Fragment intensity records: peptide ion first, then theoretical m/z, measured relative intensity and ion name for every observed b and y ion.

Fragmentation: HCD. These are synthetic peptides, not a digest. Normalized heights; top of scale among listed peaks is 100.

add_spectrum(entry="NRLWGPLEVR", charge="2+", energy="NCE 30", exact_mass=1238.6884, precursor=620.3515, data=[(274.19, 100, "y2"), (966.52, 93, "b8"), (175.12, 29, "y1"), (856.47, 28, "y7"), (969.55, 26, "y8"), (670.39, 19, "y6"), (1065.58, 17, "b9"), (271.15, 13, "b2"), (837.47, 8, "b7"), (613.37, 7, "y5"), (384.24, 5, "b3"), (627.34, 5, "b5"), (570.31, 3, "b4"), (362.70, 2, "b6²⁺"), (483.76, 2, "b8²⁺"), (563.33, 2, "y9²⁺")])

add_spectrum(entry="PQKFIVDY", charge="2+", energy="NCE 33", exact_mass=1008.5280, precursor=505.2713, data=[(182.08, 100, "y1"), (297.11, 98, "y2"), (501.28, 54, "b4"), (226.12, 52, "b2"), (614.37, 43, "b5"), (414.73, 41, "b7²⁺"), (354.21, 36, "b3"), (713.43, 34, "b6"), (784.42, 15, "y6"), (828.46, 15, "b7"), (912.48, 10, "y7"), (307.69, 8, "b5²⁺"), (357.22, 6, "b6²⁺"), (396.18, 4, "y3"), (251.14, 2, "b4²⁺")])

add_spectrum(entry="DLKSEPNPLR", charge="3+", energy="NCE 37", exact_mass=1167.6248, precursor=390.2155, data=[(385.26, 100, "y3"), (175.12, 73, "y1"), (288.20, 37, "y2"), (193.13, 18, "y3²⁺"), (573.29, 15, "b5"), (444.25, 10, "b4"), (499.30, 9, "y4"), (596.35, 8, "y5"), (229.12, 4, "b2"), (812.43, 3, "y7"), (357.21, 2, "b3")])

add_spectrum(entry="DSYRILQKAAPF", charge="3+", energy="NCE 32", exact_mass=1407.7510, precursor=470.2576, data=[(263.14, 100, "y2"), (573.82, 44, "b10²⁺"), (522.23, 29, "b4"), (603.85, 28, "y10²⁺"), (635.31, 22, "b5"), (538.30, 21, "b9²⁺"), (166.09, 20, "y1"), (876.46, 20, "b7"), (748.40, 14, "b6"), (203.07, 13, "b2"), (647.37, 11, "y11²⁺"), (533.31, 10, "y5"), (334.18, 9, "y3"), (661.37, 9, "y6"), (261.62, 7, "b4²⁺"), (522.32, 7, "y9²⁺"), (318.16, 3, "b5²⁺"), (502.78, 3, "b8²⁺"), (405.21, 2, "y4"), (622.34, 2, "b11²⁺"), (1004.55, 2, "b8")])

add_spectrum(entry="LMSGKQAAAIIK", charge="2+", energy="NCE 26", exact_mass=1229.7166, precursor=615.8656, data=[(493.80, 100, "y10²⁺"), (986.60, 62, "y10"), (971.53, 51, "b10"), (559.32, 41, "y11²⁺"), (260.20, 34, "y2"), (858.45, 30, "b9"), (714.45, 29, "y7"), (147.11, 28, "y1"), (1084.62, 22, "b11"), (245.13, 20, "b2"), (899.57, 16, "y9"), (586.39, 15, "y6"), (486.27, 10, "b10²⁺"), (373.28, 8, "y3"), (429.73, 8, "b9²⁺"), (645.34, 8, "b6"), (515.36, 7, "y5"), (517.28, 7, "b5"), (444.32, 6, "y4"), (450.29, 6, "y9²⁺"), (787.41, 6, "b8"), (332.16, 5, "b3"), (716.38, 5, "b7"), (842.55, 5, "y8"), (1117.64, 5, "y11"), (421.78, 2, "y8²⁺"), (542.81, 1, "b11²⁺")])

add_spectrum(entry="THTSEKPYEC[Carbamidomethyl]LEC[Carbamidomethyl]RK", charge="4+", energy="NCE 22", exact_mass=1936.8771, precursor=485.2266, data=[(567.26, 100, "y13³⁺"), (627.78, 62, "y9²⁺"), (418.86, 38, "y9³⁺"), (239.11, 25, "b2")])

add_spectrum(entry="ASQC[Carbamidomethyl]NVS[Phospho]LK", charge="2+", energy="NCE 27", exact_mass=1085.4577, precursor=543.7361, data=[(800.34, 100, "y6"), (147.11, 81, "y1"), (464.70, 80, "y7²⁺"), (427.20, 72, "y3"), (159.08, 65, "b2"), (508.22, 56, "y8²⁺"), (640.31, 29, "y5"), (287.14, 22, "b3")])

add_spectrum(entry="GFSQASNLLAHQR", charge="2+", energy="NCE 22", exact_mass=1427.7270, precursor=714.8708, data=[(612.83, 100, "y11²⁺"), (511.27, 68, "y4"), (938.52, 63, "y8"), (440.24, 51, "y3"), (1009.55, 45, "y9"), (624.36, 43, "y5"), (303.18, 33, "y2"), (569.31, 33, "y10²⁺"), (1126.56, 31, "b11"), (851.48, 27, "y7"), (737.44, 21, "y6"), (989.51, 20, "b10"), (491.22, 18, "b5"), (175.12, 16, "y1"), (805.38, 16, "b8"), (918.47, 16, "b9"), (205.10, 14, "b2"), (1254.62, 12, "b12"), (1224.64, 6, "y11"), (292.13, 5, "b3"), (420.19, 5, "b4"), (578.26, 5, "b6"), (1137.61, 5, "y10")])

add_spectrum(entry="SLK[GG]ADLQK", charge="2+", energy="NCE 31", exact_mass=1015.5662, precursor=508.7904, data=[(816.46, 100, "y6"), (574.32, 90, "y5"), (443.26, 41, "b3"), (408.73, 40, "y6²⁺"), (147.11, 39, "y1"), (201.12, 23, "b2"), (388.26, 23, "y3"), (503.28, 23, "y4"), (465.27, 18, "y7²⁺"), (275.17, 9, "y2"), (742.41, 8, "b6"), (514.30, 7, "b4"), (629.33, 6, "b5"), (870.47, 6, "b7"), (371.71, 3, "b6²⁺"), (315.17, 1, "b5²⁺"), (929.54, 1, "y7")])

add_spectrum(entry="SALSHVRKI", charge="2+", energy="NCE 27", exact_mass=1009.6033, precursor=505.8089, data=[(739.46, 100, "y6"), (426.77, 92, "y7²⁺"), (370.23, 66, "y6²⁺"), (652.43, 54, "y5"), (440.26, 48, "b8²⁺"), (515.37, 37, "y4"), (852.54, 29, "y7"), (159.08, 27, "b2"), (416.30, 25, "y3"), (462.29, 25, "y8²⁺"), (326.72, 23, "y5²⁺"), (272.16, 22, "b3"), (751.42, 13, "b7"), (496.25, 11, "b5"), (359.19, 10, "b4"), (595.32, 10, "b6"), (260.20, 8, "y2"), (376.21, 3, "b7²⁺"), (879.52, 2, "b8")])